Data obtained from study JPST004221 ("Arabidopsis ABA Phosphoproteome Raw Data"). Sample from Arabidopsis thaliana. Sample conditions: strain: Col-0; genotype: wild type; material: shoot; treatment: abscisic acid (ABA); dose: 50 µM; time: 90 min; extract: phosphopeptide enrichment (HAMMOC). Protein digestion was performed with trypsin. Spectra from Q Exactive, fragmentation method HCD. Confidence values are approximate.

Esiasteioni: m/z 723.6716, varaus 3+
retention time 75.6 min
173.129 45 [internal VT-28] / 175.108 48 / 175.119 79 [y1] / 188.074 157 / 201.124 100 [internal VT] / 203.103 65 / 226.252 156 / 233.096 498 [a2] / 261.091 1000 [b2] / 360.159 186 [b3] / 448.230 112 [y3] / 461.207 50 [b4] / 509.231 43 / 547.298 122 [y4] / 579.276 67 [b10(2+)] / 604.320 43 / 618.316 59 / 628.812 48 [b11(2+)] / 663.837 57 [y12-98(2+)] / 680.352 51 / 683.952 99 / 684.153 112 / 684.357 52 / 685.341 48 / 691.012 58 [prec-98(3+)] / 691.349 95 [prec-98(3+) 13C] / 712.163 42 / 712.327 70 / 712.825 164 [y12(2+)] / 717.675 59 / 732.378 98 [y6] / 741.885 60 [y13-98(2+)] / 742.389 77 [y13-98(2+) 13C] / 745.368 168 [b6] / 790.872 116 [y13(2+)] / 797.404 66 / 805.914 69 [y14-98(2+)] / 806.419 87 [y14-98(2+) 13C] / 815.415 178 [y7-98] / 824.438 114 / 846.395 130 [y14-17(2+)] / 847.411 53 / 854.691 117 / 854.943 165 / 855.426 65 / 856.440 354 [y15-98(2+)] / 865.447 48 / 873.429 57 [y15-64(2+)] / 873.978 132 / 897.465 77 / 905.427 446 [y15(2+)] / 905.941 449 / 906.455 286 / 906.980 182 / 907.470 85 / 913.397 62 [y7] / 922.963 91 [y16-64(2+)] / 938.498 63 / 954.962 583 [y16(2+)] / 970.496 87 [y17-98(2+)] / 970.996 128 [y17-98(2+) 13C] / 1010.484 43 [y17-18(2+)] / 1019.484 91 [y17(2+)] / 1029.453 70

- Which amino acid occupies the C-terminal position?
  It is arginine (R).

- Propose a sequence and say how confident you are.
  MEVTQRPPM(ox)AVT(ph)NAVSWR, probability 99%

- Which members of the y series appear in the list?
  y1, y3, y4, y6, y7, y12, y13, y15, y16 and y17.

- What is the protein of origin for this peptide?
  AP-1 complex subunit mu-2 (AP1M2, O22715), residues 145 to 162 (other genes whose proteins hold it: 2).